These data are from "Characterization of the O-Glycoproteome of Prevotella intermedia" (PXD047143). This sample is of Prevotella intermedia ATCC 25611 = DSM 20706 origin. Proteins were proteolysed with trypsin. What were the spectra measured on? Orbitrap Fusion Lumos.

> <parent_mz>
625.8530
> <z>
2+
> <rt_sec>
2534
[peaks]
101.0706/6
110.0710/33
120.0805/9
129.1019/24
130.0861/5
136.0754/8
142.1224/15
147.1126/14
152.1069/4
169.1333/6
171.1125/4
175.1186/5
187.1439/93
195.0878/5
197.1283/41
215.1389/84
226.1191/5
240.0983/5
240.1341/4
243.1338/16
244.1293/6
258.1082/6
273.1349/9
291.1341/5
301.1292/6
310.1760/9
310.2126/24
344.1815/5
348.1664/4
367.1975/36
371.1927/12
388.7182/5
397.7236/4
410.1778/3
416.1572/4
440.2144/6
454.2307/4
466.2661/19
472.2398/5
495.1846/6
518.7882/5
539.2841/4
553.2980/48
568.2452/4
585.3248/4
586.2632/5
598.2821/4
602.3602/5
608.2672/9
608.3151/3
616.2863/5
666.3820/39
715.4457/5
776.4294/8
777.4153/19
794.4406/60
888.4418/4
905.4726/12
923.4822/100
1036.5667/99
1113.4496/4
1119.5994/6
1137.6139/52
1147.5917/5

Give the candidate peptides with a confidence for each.
1. ITLEQLSVGYK (prob. 99%)

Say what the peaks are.
147.11 y1 +K, 310.18 y2 +Y, 367.20 y3 +G, 466.27 y4 +V, 553.30 y5 +S, 666.38 y6 +L, 794.44 y7 +Q, 397.72 y7^2+, 923.48 y8 +E, 1036.57 y9 +L, 518.79 y9^2+, 1137.61 y10 +T, 215.14 b2 +IT, 585.32 b5 +LEQ, 129.10 y1-H2O, 130.09 y1-NH3, 776.43 y7-H2O, 777.42 y7-NH3, 388.72 y7-H2O^2+, 905.47 y8-H2O, 1119.60 y10-H2O, 197.13 b2-H2O, 310.21 b3-H2O, 187.14 a2, 226.12 internal-SVG-H2O, 240.10 internal-EQ-H2O, 243.13 internal-LE, 244.13 internal-SVG, 258.11 internal-EQ, 344.18 internal-TLE, 371.19 internal-LEQ, 472.24 internal-TLEQ, 101.07 imm. Q, 136.08 imm. Y